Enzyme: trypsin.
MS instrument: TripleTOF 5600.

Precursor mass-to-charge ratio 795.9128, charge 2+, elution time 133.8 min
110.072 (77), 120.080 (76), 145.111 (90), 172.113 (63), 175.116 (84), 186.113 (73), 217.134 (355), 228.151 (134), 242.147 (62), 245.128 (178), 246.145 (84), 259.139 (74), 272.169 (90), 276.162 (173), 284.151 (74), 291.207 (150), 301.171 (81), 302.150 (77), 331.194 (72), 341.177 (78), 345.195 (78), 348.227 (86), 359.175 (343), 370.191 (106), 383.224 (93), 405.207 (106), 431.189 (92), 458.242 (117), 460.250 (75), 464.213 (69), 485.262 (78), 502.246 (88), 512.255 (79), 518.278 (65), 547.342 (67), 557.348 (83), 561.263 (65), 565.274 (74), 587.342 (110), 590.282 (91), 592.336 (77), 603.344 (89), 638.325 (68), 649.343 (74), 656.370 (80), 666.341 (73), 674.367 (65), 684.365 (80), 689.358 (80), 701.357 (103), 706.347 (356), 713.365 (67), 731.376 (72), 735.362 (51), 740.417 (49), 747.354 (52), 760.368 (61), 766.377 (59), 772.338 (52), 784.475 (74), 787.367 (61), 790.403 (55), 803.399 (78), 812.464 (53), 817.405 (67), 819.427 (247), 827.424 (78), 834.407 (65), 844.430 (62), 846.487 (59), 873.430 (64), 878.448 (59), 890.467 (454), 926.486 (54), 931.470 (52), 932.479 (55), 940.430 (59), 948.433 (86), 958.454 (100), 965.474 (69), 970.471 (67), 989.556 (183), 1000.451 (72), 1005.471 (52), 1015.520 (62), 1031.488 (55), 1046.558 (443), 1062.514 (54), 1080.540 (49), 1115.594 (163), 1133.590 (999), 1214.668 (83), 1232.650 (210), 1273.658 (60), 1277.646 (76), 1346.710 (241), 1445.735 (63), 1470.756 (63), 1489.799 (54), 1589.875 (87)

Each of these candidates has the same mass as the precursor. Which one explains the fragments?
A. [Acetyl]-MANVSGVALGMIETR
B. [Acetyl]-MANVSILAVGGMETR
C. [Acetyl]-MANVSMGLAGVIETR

Selected: A, [Acetyl]-MANVSGVALGMIETR.

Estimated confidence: probable
Annotation: 175.116 y1 | 276.162 y2 | 405.207 y3 | 649.343 y5 | 706.347 y6 | 819.427 y7 | 890.467 y8 | 989.556 y9 | 1046.558 y10 | 1133.590 y11 | 1232.650 y12 | 1346.710 y13 | 259.139 y2-17 | 873.430 y8-17 | 1115.594 y11-18 | 1214.668 y12-18 | 787.367 precursor-17^2 | 242.147 int ALG | 302.150 int LGM | 431.189 int GMIE